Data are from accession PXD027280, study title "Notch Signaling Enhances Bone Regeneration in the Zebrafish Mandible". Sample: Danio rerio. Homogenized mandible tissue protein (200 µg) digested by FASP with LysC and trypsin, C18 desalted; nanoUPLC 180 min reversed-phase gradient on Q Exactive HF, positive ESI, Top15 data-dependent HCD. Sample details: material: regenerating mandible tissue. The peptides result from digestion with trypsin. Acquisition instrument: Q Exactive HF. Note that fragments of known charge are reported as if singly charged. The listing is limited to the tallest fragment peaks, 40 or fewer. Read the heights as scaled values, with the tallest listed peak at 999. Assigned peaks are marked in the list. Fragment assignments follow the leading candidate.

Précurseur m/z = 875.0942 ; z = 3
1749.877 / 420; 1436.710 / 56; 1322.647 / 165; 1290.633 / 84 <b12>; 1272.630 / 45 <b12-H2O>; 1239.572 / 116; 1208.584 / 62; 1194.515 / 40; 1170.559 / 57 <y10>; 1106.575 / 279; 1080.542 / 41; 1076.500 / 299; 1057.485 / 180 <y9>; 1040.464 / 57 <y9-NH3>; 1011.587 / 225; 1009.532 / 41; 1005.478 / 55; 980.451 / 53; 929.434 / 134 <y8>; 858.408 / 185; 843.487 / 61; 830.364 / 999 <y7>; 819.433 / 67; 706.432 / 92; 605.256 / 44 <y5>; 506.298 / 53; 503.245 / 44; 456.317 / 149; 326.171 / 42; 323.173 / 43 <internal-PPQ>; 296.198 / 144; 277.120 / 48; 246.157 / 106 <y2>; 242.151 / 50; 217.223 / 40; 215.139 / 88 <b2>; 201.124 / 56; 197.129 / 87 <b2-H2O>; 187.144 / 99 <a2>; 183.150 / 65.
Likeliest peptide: TLPPQATEYAFAYIQVPQDEDAR
Match confidence: high, 90%
Not ruled out: none
Molecular formula: C118H175N29O39
Monoisotopic mass: 2622.2602 Da
Error: +0.2 ppm
Matched intensity: 41%
Bonds covered: 8 of 22
Source protein: Staphylococcal nuclease domain-containing protein 1 (snd1, Q7ZT42)
Residues: 791-813
Observed mass: 2622.261 Da
Order not shown by the fragments: T1-L2, P3-A12, P17-Q18, D19-D21, A22-R23